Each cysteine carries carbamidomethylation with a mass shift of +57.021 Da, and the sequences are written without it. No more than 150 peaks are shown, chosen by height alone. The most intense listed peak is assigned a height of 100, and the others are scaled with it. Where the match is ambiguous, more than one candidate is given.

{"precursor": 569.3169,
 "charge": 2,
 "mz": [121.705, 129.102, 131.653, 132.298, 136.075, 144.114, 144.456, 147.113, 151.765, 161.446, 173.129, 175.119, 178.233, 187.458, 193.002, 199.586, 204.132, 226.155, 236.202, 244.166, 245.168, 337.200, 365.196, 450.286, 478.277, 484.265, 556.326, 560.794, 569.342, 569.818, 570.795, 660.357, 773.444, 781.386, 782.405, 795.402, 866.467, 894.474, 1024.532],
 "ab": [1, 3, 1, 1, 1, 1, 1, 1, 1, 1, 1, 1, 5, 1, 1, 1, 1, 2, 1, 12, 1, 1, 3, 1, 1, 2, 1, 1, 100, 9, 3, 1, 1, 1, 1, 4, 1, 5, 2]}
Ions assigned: 147.113: y_1 +K; 244.166: y_2 +P; 660.357: y_6; 773.444: y_7 +I; 484.265: y_9^2 +GH; 1024.532: y_10 +G; 365.196: b_4; 478.277: b_5 +I; 795.402: b_8 +TSE; 894.474: b_9 +V; 129.102: y_1-H2O; 226.155: y_2-H2O; 337.200: a_4; 450.286: a_5; 245.168: y_2 13C
Possible peptides:
* LGGHITSEVPK: firm
Modifications: none
Monoisotopic mass: 1136.6190 Da
Precursor mass error: +0.2 ppm
Cleavages seen: 7 of 10
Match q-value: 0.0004
Source protein: Exportin-1 (LOC113497767, A0A7E5VYT2)
Residues: 802-812
Precursor neutral mass: 1136.619 Da
Order not shown by the fragments: G3-H4, T6-E8

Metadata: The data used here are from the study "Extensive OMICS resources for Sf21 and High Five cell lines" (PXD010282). The study's record names Spodoptera frugiperda and Trichoplusia ni. Sample conditions: strain: High Five; material: cells; extract: tryptic peptides, high pH reversed-phase prefractionated; method: MaxQuant Andromeda peak list, HCD FTMS. Cleavage enzyme: trypsin. Where isotope peaks gave a fragment's charge, it was converted to its singly charged m/z.